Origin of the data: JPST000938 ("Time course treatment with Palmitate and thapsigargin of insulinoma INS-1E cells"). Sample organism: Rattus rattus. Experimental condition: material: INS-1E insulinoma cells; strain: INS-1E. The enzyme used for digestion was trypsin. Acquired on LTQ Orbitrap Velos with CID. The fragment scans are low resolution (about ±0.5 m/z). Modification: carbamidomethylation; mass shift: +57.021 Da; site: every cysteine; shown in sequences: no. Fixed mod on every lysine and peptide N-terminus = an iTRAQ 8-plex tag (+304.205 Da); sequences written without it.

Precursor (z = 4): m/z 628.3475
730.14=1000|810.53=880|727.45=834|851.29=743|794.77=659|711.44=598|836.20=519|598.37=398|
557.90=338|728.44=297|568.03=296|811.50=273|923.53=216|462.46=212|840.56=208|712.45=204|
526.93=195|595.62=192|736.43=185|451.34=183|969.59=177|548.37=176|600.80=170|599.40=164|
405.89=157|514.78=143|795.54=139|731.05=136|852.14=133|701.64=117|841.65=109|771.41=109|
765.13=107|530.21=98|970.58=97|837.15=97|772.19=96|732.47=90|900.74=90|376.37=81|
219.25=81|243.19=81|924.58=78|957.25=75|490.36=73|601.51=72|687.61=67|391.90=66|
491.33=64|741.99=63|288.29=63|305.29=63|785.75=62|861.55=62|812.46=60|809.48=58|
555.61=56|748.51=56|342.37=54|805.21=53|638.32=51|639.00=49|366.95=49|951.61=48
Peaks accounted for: [(288.29, "y2"), (451.34, "y3"), (598.37, "y4"), (727.45, "y5"), (840.56, "y6"), (969.59, "y7"), (701.64, "y8++"), (730.14, "y9++"), (794.77, "y10++"), (851.29, "y11++"), (568.03, "y11+++"), (900.74, "y12++"), (600.80, "y12+++"), (376.37, "b1"), (548.37, "b3"), (711.44, "b4"), (810.53, "b5"), (923.53, "b6"), (555.61, "b8++"), (771.41, "b9++"), (836.20, "b10++"), (957.25, "b12++"), (951.61, "y7-H2O"), (599.40, "y4 isotope"), (712.45, "b4 isotope"), (728.44, "y5 isotope"), (811.50, "b5 isotope"), (841.65, "y6 isotope"), (924.58, "b6 isotope"), (970.58, "y7 isotope")]
Best match: ADGYVLEGKELEFYLR
Chance of being right: 0.99
Chemical formula: C102[13C]14H180N26[15N]2O33
Precursor neutral mass: 2509.361 Da
Stretches of unproven order: D2-G3, L15-R16